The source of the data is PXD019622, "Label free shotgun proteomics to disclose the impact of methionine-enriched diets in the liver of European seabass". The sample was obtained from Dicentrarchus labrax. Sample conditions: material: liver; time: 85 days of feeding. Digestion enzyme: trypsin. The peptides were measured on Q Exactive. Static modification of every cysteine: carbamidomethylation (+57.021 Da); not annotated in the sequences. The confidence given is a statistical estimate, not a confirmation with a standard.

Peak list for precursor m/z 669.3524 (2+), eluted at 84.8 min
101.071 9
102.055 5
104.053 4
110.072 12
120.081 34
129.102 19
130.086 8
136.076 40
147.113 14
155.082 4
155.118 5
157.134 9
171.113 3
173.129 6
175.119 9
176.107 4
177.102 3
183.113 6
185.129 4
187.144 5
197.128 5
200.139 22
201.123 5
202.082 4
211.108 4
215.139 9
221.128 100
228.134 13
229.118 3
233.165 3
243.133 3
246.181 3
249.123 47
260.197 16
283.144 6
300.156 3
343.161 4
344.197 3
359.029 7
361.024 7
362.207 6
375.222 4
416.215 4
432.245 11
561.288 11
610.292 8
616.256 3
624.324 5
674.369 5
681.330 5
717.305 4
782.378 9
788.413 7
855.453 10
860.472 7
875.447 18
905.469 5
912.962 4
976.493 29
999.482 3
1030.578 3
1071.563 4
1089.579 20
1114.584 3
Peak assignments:
147.113 → y1
260.197 → y2
375.222 → y3
432.245 → y4
561.288 → y5
674.369 → y6
788.413 → y7
875.447 → y8
976.493 → y9
1089.579 → y10
249.123 → b2
362.207 → b3
129.102 → y1-18
130.086 → y1-17
1071.563 → y10-18
344.197 → b3-18
221.128 → a2
187.144 → int(LT-28)
197.128 → int(LT-18)
200.139 → int(NI-28)
201.123 → int(DI-28)
202.082 → int(SN)
215.139 → int(LT)
228.134 → int(NI)
229.118 → int(DI)
243.133 → int(IE)
300.156 → int(IEG)
416.215 → int(LTSN)
102.055 → Imm-E
120.081 → Imm-F
Leading candidate: TFLTSNIEGDIK 99%
Chemical formula: C59H96N14O21 | Calculated monoisotopic mass: 1336.6874 Da | Mass error: +2.1 ppm | Bond coverage: 10 of 11 | Protein match: Glutathione peroxidase (A0A8P4G275) | Location: 124-135 | Order not fixed by the main ion series: T1-F2